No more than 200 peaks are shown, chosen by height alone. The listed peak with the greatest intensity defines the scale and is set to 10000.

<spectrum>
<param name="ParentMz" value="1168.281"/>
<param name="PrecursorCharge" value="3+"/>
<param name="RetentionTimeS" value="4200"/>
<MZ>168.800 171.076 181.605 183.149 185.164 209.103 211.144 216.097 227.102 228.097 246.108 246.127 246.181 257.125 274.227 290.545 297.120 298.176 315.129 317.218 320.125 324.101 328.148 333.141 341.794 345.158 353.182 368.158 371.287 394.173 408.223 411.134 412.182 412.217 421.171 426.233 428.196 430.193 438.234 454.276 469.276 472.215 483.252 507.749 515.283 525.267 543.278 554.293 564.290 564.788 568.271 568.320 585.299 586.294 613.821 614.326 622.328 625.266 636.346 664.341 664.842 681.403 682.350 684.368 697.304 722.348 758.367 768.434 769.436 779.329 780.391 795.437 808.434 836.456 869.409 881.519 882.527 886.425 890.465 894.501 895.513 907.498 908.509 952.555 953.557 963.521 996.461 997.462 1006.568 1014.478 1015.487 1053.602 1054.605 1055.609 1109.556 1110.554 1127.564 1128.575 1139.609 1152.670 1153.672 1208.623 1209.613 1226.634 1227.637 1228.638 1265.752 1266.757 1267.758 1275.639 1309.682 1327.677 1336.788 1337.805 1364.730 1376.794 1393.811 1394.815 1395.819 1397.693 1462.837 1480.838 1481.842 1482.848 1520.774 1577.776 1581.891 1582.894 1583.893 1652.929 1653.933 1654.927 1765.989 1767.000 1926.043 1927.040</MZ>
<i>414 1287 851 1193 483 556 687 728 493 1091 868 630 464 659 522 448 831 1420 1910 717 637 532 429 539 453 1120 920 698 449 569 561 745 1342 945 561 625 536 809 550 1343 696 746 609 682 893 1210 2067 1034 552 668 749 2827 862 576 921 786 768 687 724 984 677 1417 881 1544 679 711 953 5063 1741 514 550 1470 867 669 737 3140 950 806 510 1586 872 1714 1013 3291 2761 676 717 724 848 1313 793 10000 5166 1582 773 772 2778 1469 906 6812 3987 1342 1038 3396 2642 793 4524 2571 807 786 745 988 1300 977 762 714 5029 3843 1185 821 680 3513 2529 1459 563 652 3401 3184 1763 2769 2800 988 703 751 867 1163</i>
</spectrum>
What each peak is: 246.18 [y2 +VK], 317.22 [y3 +A], 454.28 [y4 +H], 568.32 [y5 +N], 681.40 [y6 +L], 768.43 [y7 +S], 881.52 [y8 +L], 952.56 [y9 +A], 1053.60 [y10 +T], 1152.67 [y11 +V], 1265.75 [y12 +L], 1336.79 [y13 +A], 1393.81 [y14 +G], 1480.84 [y15 +S], 1581.89 [y16 +T], 1652.93 [y17 +A], 1926.04 [y19 +C(+57.02)L], 963.52 [y19^2], 246.11 [b3 +SGT], 333.14 [b4 +S], 430.19 [b5 +P], 543.28 [b6 +I], 758.37 [b8 +SQ], 886.43 [b9 +Q], 1014.48 [b10 +Q], 1127.56 [b11 +L], 1226.63 [b12 +V], 1327.68 [b13 +T], 1577.78 [b15 +SY], 1376.79 [y14-NH3], 1462.84 [y15-H2O], 228.10 [b3-H2O], 315.13 [b4-H2O], 412.18 [b5-H2O], 525.27 [b6-H2O], 997.46 [b10-NH3], 1109.56 [b11-H2O], 1208.62 [b12-H2O], 1309.68 [b13-H2O], 1397.69 [b14-NH3], 515.28 [a6], 183.15 [int. PI-CO], 209.10 [int. HA], 211.14 [int. PI], 216.10 [int. SQ], 257.13 [int. QQ], 298.18 [int. SPI], 324.10 [int. YC(+57.02)], 345.16 [int. C(+57.02)LA], 411.13 [int. SYC(+57.02)], 426.23 [int. PISQ], 469.28 [int. QQLV], 472.22 [int. SQQQ], 554.29 [int. PISQQ], 682.35 [int. PISQQQ], 769.44 [y7+i], 882.53 [y8+i], 953.56 [y9+i], 1015.49 [b10+i], 1054.61 [y10+i], 1055.61 [y10+2i], 1110.55 [b11-H2O+i], 1128.58 [b11+i], 1153.67 [y11+i], 1227.64 [b12+i], 1228.64 [b12+2i], 1266.76 [y12+i], 1267.76 [y12+2i], 1394.82 [y14+i], 1395.82 [y14+2i], 1481.84 [y15+i], 1482.85 [y15+2i], 1582.89 [y16+i], 1583.89 [y16+2i], 1653.93 [y17+i], 1654.93 [y17+2i], 1927.04 [y19+i]
Match: SGTSPISQQQLVTSYC(+57.02)LATSGALVTALSLNHAVK (confidence 0.99)
PTMs: carbamidomethylation on C16; Calculated mass: 3501.8137 Da; Matched intensity: 76%; Bonds covered: 27 of 33; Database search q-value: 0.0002; Protein match: Sideroflexin-1-3 (Sfxn1-3, Q9VN13); Protein positions: 136-169; Order taken from the database: S1-T3, S7-Q8, S14-Y15, C16-L17, V33-K34

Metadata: The material is from Drosophila melanogaster. Ovaries lysed in SDS, acetone precipitated, urea denatured, reduced, alkylated, trypsin digested; biotinylated peptides enriched on streptavidin beads and eluted with acetonitrile/TFA; label-free LC-MS/MS on Orbitrap Eclipse. Sample details: material: ovary; extract: streptavidin-enriched biotinylated peptides. Cleaved with trypsin. Acquisition: HCD on Orbitrap Eclipse.